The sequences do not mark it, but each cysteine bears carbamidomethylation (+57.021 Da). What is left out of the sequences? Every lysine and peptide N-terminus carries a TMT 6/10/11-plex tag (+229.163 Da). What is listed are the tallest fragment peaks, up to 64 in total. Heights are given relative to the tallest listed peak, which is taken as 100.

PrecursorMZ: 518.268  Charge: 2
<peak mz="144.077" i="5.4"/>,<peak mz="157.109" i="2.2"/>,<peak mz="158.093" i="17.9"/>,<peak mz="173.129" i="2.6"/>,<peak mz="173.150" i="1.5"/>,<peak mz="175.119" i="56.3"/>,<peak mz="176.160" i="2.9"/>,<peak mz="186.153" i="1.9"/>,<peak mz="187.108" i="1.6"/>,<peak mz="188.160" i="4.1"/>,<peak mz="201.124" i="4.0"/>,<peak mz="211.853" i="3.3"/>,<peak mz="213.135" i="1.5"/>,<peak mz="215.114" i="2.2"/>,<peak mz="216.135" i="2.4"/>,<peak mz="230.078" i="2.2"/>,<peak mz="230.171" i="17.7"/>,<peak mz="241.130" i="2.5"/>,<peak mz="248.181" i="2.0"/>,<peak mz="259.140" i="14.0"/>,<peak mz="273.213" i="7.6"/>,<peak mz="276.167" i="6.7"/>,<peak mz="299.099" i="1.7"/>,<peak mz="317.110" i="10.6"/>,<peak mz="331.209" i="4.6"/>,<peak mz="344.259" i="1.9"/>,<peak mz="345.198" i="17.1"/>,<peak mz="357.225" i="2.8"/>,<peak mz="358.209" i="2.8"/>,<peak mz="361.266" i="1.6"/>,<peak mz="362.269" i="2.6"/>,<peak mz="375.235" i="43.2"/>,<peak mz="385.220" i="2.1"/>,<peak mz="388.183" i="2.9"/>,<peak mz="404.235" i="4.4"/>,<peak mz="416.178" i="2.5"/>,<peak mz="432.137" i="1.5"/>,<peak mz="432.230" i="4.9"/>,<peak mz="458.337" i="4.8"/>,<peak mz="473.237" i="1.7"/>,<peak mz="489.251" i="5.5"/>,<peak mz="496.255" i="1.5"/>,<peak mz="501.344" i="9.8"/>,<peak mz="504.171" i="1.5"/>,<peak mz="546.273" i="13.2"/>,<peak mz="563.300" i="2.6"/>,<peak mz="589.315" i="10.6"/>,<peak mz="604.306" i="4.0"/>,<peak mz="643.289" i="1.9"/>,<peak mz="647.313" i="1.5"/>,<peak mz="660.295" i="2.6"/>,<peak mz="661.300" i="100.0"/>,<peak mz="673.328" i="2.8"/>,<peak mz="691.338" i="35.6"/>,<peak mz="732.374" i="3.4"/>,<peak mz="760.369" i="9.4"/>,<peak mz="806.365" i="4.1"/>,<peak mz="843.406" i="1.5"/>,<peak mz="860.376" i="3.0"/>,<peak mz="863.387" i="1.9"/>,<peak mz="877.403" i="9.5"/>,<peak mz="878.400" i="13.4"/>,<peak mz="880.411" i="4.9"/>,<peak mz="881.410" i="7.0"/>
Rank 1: DSGGDVTR (99%)
Modifications: only the fixed ones; Theoretical neutral mass: 1034.5195 Da; Matched intensity: 74%; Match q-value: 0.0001; Protein: 4-hydroxy-2-oxoglutarate aldolase, mitochondrial (Hoga1, Q9DCU9); Protein's organism: Mus musculus; Precursor neutral mass: 1034.521 Da; Order not shown by the fragments: none
Annotated peaks: {"157.109": "y1-H2O", "158.093": "y1-NH3", "173.129": "int VT-CO", "175.119": "y1", "201.124": "int VT", "230.078": "int GGD", "230.171": "tag ion", "259.140": "y2-NH3", "276.167": "y2", "317.110": "int SGGD", "345.198": "b1", "357.225": "y3-H2O", "358.209": "y3-NH3", "375.235": "y3", "404.235": "a2", "432.230": "b2", "473.237": "y4-NH3", "489.251": "b3", "546.273": "b4", "604.306": "y6", "643.289": "b5-H2O", "661.300": "b5", "673.328": "y7-H2O", "691.338": "y7", "732.374": "a6", "760.369": "b6", "843.406": "b7-H2O"}

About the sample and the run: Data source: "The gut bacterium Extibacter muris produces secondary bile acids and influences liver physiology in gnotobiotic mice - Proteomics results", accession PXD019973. Source species: Mus musculus. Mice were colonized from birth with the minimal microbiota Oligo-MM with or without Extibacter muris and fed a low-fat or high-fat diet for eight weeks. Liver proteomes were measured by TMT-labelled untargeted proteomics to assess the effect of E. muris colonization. Sample details: material: liver. The enzyme used for digestion was trypsin. Measured on Q Exactive HF.